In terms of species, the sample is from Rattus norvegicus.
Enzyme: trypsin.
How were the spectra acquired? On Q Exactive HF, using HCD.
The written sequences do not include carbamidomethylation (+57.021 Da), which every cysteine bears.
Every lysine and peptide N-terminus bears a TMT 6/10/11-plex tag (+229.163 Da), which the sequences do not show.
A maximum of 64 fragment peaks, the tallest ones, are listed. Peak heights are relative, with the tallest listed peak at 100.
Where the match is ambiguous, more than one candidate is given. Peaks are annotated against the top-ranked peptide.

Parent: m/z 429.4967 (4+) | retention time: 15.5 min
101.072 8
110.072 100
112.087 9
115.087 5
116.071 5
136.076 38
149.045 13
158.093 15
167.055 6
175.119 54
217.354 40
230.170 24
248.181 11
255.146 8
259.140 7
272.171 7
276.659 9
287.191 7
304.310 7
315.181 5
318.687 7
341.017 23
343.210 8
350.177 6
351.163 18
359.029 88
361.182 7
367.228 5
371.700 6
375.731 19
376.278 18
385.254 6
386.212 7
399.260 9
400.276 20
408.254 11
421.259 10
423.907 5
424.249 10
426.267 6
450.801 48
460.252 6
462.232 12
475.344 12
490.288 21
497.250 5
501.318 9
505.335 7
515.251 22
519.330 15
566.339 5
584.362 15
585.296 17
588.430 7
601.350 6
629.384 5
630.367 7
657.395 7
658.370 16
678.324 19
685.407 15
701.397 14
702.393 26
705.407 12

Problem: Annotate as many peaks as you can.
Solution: 175.119 (y1), 272.171 (y2), 386.212 (y3), 515.251 (y4), 678.324 (y5), 450.801 (b4++), 519.330 (b5++), 158.093 (y1-NH3), 255.146 (y2-NH3), 497.250 (y4-H2O), 110.072 (immonium H), 112.087 (immonium R-NH3), 136.076 (immonium Y), 230.170 (cleaved tag)

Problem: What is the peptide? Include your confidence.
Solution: KVVDHYENPR
Reliability: high
Other possibilities: nothing close

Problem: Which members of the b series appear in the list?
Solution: b4 and b5.

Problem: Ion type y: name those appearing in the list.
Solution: y1, y2, y3, y4 and y5.

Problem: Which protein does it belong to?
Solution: Iron-sulfur cluster assembly enzyme ISCU (Iscu, F6T7V8), residues 38 to 47 (shared; other genes: 1).